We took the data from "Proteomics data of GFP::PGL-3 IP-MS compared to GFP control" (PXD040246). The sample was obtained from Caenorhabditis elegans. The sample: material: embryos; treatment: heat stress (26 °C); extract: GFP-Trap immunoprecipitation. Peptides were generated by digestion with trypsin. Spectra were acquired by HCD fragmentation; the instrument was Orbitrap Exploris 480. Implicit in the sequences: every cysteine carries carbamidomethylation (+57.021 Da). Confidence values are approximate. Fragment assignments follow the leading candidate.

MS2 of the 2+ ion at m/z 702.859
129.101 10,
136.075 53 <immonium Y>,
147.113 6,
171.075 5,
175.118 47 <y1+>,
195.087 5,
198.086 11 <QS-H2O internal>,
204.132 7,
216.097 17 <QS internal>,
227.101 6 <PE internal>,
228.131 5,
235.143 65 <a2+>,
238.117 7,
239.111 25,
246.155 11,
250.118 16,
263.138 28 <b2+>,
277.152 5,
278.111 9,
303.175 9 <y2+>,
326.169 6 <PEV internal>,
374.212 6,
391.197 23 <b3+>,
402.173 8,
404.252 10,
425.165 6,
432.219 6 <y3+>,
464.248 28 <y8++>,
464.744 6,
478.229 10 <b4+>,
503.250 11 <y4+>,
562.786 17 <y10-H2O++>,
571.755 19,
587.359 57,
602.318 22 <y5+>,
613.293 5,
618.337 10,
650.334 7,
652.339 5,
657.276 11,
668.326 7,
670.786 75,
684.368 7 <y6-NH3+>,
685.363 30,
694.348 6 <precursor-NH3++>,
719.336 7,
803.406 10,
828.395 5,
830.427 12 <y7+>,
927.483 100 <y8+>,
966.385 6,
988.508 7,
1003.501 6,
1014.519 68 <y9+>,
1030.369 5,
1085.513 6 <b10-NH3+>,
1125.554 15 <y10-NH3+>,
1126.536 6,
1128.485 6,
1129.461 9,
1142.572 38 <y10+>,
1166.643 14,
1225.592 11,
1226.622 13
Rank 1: YVQSPEVVAEQR - secure, 99%
Mods: none; Formula: C61H97N17O21; Monoisotopic mass: 1403.7045 Da; Matched intensity: 56%; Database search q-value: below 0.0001; Protein: BRCA1-associated protein homolog 2 (brap-2, Q95QN6); Location: 298-309; Residues whose order the peaks leave open: Y1-V2, E6-V7